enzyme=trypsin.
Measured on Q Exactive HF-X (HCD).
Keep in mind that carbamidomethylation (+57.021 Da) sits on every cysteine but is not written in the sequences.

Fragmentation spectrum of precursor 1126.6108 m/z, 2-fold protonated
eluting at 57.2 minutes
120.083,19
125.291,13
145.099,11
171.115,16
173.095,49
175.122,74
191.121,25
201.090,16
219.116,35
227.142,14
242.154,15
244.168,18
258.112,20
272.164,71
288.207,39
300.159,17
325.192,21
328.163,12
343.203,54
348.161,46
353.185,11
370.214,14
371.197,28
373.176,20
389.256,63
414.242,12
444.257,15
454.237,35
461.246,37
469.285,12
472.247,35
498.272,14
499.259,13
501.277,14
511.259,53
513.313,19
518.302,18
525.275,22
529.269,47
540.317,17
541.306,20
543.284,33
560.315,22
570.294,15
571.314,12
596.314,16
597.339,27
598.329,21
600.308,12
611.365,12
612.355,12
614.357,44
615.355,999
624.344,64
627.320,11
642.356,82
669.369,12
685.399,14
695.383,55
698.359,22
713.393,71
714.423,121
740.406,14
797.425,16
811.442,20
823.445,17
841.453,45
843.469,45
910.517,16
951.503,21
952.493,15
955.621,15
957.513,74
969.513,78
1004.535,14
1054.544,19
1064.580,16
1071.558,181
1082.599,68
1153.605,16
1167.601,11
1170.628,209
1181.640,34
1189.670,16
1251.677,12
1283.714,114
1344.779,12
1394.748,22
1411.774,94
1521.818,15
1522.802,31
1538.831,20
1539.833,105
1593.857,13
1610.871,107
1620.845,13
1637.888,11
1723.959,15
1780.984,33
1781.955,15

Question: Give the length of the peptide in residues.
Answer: 21 residues long.

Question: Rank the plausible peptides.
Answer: TAVAEGLAQQIVNNEVPETLR
ID confidence: firm

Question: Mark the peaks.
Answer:
y1: 175.122
y2: 288.207
y3: 389.256
y4: 518.302
y5: 615.355
y6: 714.423
y7: 843.469
y8: 957.513
y9: 1071.558
y10: 1170.628
y11: 1283.714
y12: 1411.774
y13: 1539.833
y14: 1610.871
y15: 1723.959
y16: 1780.984
b2: 173.095
b3: 272.164
b4: 343.203
b5: 472.247
b6: 529.269
b7: 642.356
b8: 713.393
b9: 841.453
b10: 969.513
b11: 1082.599
y4-NH3: 501.277
y5-H2O: 597.339
y5-NH3: 598.329
y10-NH3: 1153.605
y12-NH3: 1394.748
y13-H2O: 1521.818
y13-NH3: 1522.802
y14-NH3: 1593.857
y14-NH3++: 797.425
b4-H2O: 325.192
b5-H2O: 454.237
b6-H2O: 511.259
b7-H2O: 624.344
b8-H2O: 695.383
b9-H2O: 823.445
b10-H2O: 951.503
b10-NH3: 952.493
b11-H2O: 1064.580
b16-NH3: 1620.845
a2: 145.099
a3: 244.168
a7: 614.357
a8: 685.399
int. AV: 171.115
int. AE: 201.090
int. QI: 242.154
int. AEG: 258.112
int. VAE: 300.159
int. AQQ: 328.163
int. QQI: 370.214
int. AVAE: 371.197
int. QQIV: 469.285

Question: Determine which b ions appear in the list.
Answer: b2, b3, b4, b5, b6, b7, b8, b9, b10 and b11.

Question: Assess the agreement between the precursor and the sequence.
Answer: Taking 1126.5977 as the calculated m/z, the error equals +11.6 ppm.

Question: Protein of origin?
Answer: ATP-dependent Clp protease ATP-binding subunit (CNY62_06330, A0A1D2KCM1, Brochothrix thermosphacta), residues 214 to 234; the same sequence is also encoded elsewhere (other genes: 1).

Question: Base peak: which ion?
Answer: The m/z 615.355 peak is y5, meaning the last 5 residues (PETLR), charge 1+.